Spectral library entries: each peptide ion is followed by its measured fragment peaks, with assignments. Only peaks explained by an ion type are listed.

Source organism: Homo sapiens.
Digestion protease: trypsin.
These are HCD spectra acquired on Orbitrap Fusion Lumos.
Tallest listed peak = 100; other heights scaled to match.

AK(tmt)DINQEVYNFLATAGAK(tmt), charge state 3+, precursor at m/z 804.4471
(120.080, 31) imm. F
(136.075, 34) imm. Y
(230.170, 62) intact tag
(278.113, 13) int. YN
(376.276, 72) y1
(425.180, 12) int. YNF
(447.314, 24) y2
(504.335, 100) y3
(514.783, 19) b7++
(544.329, 22) b3
(564.317, 15) b8++
(575.372, 33) y4
(657.414, 17) b4
(676.420, 51) y5
(729.449, 12) y6-H2O
(747.454, 50) y6
(771.459, 17) b5
(776.404, 35) b11++
(1028.552, 26) b7
(1127.620, 29) b8
Probability correct: 99%

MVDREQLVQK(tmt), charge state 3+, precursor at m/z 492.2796
(203.121, 30) a2
(230.170, 18) intact tag
(231.116, 5) b2
(244.160, 9) y2-NH3++
(376.276, 46) y1
(380.178, 4) b6++
(414.208, 6) int. REQ
(486.322, 10) y2-H2O
(487.309, 34) y2-NH3
(504.335, 100) y2
(529.236, 9) int. DREQ
(565.348, 10) y7++
(603.403, 26) y3
(622.861, 29) y8++
(631.286, 10) b5
(672.396, 24) y9++
(716.487, 4) y4
(731.349, 19) a6
(759.344, 59) b6
(844.433, 50) a7
(872.427, 34) b7
Probability correct: 99%

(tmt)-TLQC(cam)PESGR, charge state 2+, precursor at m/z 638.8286
(158.092, 25) y1-NH3
(175.118, 59) y1
(227.102, 13) int. PE
(230.170, 100) intact tag
(302.144, 16) y3-NH3
(303.222, 20) a1
(319.172, 69) y3
(331.218, 41) b1
(444.302, 36) b2
(528.240, 22) y5-NH3
(544.367, 12) a3
(545.269, 32) y5
(572.361, 59) b3
(629.830, 45) p-H2O++
(630.318, 18) p-NH3++
(704.397, 34) a4
(705.298, 26) y6
(732.391, 74) b4
(833.359, 25) y7
(930.492, 20) a6
(946.439, 49) y8
(958.485, 47) b6
(1045.513, 13) b7
(1102.551, 23) b8
Probability correct: 99%

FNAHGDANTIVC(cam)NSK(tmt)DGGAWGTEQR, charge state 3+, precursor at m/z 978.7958
(110.071, 96) imm. H
(120.080, 28) imm. F
(175.119, 36) y1
(181.107, 18) int. AH-CO
(195.087, 19) int. HG
(209.103, 26) int. AH
(230.170, 18) intact tag
(245.091, 14) b2-NH3
(262.119, 28) b2
(303.177, 47) y2
(310.114, 18) int. HGD
(442.220, 38) a4
(470.215, 16) b4
(642.264, 15) b6
(713.307, 17) b7
(776.370, 24) y6
(847.406, 24) y7
(868.078, 22) y22+++
(868.413, 45) y22+++ isotope
(897.922, 44) y14++
(947.451, 26) y15++
(947.949, 48) y15++ isotope
(961.448, 100) y9
(1003.983, 21) y16++
(1054.522, 27) y17++
(1111.533, 22) y18++
(1147.073, 27) y19++
(1224.569, 18) y21-NH3++
(1233.076, 40) y21++
Probability correct: 99%